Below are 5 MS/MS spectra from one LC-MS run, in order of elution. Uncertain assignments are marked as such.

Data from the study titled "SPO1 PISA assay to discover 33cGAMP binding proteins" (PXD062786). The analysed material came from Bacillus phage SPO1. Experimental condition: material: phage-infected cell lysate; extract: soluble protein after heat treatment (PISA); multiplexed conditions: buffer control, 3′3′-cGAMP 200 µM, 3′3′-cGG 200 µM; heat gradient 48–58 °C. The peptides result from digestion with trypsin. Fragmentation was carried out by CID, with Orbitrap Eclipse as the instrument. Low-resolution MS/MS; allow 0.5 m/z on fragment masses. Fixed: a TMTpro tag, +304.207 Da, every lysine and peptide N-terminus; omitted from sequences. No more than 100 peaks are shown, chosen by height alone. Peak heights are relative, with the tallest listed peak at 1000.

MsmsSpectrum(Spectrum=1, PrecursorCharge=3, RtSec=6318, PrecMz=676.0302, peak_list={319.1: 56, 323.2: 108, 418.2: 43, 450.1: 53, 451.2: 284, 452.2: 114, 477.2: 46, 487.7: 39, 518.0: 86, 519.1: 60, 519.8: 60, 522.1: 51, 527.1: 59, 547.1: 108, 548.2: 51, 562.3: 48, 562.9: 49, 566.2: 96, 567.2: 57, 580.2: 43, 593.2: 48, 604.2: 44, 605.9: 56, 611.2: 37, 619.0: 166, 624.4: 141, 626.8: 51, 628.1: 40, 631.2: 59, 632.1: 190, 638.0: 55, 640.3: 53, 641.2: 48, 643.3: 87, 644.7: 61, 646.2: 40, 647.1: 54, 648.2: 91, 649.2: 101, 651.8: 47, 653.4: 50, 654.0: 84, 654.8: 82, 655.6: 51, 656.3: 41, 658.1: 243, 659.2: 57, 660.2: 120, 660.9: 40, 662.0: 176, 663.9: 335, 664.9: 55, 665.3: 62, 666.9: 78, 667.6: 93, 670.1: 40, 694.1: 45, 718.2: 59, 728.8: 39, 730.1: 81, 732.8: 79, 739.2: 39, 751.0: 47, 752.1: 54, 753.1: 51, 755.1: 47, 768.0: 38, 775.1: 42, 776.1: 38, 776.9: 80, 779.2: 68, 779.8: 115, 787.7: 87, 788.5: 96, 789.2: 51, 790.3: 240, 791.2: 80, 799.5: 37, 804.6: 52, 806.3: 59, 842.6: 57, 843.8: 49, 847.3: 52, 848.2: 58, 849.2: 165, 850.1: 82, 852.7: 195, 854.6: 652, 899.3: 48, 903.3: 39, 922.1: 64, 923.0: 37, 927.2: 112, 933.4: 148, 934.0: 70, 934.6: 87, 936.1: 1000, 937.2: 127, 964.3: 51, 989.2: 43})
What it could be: unidentified

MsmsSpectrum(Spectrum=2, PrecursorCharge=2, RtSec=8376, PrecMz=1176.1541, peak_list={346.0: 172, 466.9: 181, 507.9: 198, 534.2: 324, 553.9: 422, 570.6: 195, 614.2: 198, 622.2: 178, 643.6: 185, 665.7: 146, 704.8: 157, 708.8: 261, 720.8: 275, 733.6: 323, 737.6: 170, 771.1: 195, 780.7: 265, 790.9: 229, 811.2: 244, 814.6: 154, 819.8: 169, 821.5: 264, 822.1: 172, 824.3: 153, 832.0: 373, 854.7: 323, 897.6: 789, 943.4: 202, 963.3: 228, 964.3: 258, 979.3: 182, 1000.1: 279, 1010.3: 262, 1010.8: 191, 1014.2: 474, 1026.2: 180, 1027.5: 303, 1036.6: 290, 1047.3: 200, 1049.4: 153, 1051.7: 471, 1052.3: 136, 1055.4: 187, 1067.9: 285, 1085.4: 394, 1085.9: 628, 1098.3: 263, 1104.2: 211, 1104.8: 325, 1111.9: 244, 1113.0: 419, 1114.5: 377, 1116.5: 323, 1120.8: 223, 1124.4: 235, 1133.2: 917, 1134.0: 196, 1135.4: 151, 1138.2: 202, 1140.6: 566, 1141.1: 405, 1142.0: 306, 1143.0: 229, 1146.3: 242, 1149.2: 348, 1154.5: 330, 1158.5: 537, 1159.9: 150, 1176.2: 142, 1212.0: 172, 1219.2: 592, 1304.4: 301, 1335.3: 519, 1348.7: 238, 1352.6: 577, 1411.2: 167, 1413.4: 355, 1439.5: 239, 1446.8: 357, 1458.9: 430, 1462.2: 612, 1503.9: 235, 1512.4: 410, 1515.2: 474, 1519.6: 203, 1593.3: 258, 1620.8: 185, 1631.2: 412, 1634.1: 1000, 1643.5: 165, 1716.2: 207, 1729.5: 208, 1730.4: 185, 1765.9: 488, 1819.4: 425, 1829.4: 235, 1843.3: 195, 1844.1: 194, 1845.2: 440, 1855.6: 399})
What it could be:
1. LDAEVSVDGNNLVVNGK, 90%
PTMs: only the fixed ones; Bond coverage: 3 of 16; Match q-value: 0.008
Fragment assignments: y15 at 1819.4 | b4 at 733.6 | b13 at 1631.2 | b5-H2O at 814.6

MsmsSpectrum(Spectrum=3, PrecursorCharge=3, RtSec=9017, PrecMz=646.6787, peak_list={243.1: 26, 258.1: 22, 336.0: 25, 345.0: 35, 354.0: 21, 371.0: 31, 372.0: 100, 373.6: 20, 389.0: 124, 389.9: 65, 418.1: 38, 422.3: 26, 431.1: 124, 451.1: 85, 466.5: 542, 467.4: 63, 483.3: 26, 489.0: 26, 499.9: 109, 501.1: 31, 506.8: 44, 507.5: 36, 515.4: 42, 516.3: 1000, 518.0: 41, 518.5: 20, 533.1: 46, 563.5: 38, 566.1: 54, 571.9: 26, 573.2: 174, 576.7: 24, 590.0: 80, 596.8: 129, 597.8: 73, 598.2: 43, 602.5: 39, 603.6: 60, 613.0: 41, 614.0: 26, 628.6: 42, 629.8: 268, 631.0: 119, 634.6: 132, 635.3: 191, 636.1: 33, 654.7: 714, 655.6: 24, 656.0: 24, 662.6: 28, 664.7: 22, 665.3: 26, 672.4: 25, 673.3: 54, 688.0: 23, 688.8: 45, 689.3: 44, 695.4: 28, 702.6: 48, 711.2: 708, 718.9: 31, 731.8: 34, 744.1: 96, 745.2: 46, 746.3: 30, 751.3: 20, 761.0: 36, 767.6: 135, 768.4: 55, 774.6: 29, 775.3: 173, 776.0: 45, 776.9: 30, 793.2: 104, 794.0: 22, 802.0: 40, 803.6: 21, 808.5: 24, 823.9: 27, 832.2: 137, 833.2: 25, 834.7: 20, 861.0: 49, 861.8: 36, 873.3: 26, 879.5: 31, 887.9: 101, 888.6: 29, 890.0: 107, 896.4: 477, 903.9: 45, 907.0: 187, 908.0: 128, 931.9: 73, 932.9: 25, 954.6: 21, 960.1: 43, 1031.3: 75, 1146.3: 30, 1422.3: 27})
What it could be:
1. IATVGDAVNYIQNQQ, 90%
PTMs: only the fixed ones; Bond coverage: 12 of 14; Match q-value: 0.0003
Fragment assignments: y3 at 389.0 | y6 at 793.2 | y7 at 907.0 | b1 at 418.1 | b3 at 590.0 | b4 at 689.3 | b6++ at 431.1 | b7++ at 466.5 | b8 at 1031.3 | b8++ at 516.3 | b9++ at 573.2 | b10++ at 654.7 | b11++ at 711.2 | b13++ at 832.2 | b14++ at 896.4 | y3-NH3 at 372.0 | y4-NH3 at 499.9 | b12++ or y6-H2O at 775.3 | b14-H2O++ or b14-NH3++ at 887.9 | y4-NH3 M+1 at 501.1 | y6 M+1 at 794.0 | y7 M+1 at 908.0

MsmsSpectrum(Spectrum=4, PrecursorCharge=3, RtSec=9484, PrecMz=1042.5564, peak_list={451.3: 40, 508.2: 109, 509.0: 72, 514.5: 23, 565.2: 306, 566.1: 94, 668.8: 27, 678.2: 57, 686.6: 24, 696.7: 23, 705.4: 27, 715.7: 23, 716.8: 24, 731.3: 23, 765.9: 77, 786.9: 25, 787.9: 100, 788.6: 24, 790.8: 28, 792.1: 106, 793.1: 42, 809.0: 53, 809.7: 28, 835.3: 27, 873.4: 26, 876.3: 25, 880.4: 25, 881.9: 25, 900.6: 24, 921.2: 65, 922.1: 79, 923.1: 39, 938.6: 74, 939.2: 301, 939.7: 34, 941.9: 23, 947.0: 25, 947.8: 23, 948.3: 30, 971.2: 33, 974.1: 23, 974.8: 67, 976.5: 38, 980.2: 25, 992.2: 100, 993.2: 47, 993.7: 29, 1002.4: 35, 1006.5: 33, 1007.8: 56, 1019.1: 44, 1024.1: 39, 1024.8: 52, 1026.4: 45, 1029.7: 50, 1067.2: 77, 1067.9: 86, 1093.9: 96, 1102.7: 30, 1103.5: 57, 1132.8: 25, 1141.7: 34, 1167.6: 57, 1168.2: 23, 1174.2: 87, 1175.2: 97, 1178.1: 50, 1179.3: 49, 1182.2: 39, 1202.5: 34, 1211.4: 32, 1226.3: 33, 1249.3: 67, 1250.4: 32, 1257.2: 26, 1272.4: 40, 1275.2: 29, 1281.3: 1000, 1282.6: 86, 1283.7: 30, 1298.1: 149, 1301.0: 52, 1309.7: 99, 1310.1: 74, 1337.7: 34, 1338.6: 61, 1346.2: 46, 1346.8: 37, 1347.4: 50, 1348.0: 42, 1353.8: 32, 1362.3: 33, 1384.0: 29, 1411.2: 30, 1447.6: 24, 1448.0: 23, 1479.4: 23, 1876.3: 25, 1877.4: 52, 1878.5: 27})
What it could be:
1. SADQQLQVTATTSQIADAAENIGGK, 99%
PTMs: only the fixed ones; Bond coverage: 9 of 24; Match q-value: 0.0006
Fragment assignments: y2 at 508.2 | y3 at 565.2 | y4 at 678.2 | y5 at 792.1 | y6 at 921.2 | y7 at 992.2 | y10 at 1249.3 | b8 at 1174.2 | b11 at 1447.6 | b15++ at 939.2 | b18++ at 1067.9 | b22++ at 1281.3 | b23++ at 1309.7 | b19-H2O++ at 1093.9 | y3 M+1 at 566.1 | y5 M+1 at 793.1 | y7 M+1 at 993.2 | y10 M+1 at 1250.4

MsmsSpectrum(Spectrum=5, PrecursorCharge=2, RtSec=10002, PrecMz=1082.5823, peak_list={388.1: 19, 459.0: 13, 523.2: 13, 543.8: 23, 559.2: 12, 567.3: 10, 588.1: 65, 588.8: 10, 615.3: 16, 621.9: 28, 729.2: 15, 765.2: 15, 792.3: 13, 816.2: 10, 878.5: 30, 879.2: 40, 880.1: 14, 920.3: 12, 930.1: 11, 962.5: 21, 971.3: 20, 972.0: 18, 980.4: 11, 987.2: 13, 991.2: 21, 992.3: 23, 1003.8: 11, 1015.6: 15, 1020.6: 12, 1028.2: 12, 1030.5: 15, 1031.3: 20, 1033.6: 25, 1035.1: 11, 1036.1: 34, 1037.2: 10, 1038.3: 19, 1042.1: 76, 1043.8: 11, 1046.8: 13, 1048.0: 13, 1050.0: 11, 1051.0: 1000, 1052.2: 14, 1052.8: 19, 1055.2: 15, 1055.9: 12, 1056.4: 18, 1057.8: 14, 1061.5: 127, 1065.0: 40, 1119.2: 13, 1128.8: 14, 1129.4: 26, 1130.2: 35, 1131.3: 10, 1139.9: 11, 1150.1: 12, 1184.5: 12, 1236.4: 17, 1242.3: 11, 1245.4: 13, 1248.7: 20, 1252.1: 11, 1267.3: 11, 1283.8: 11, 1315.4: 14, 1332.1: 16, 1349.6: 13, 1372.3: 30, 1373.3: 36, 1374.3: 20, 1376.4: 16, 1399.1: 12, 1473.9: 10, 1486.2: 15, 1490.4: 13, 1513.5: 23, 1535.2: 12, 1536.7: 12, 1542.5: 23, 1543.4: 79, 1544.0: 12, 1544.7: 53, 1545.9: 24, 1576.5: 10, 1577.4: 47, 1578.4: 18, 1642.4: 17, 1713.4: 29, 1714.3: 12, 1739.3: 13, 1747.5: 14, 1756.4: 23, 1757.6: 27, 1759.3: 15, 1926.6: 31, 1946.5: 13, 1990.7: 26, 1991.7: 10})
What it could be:
1. M(ox)AVGLGADVTIIDLNADR, 90%
PTMs: oxidation on M1; Bond coverage: 3 of 17; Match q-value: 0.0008
Fragment assignments: y5 at 588.1 | y10 at 1129.4 | y15 at 1542.5 | b3 at 621.9